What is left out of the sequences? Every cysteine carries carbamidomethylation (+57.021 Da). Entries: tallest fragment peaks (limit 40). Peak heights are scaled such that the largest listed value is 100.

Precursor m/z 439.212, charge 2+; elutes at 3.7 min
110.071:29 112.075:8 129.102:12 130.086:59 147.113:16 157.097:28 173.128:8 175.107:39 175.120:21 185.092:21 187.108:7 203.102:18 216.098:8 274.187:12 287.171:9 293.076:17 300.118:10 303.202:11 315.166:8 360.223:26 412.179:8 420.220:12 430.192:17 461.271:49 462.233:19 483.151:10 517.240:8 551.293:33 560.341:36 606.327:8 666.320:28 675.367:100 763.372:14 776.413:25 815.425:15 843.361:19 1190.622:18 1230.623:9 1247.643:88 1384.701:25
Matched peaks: 175.120 (y1) | 274.187 (y2) | 551.293 (y4) | 666.320 (y5) | 763.372 (y6) | 420.220 (y3-NH3)
Potential peptides:
1. NPDNYVR 0.90
Explained intensity: 13%
Bonds covered: 5 of 6

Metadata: Experimental condition: material: cells. The protease used was trypsin. Source instrument: Orbitrap Fusion Lumos.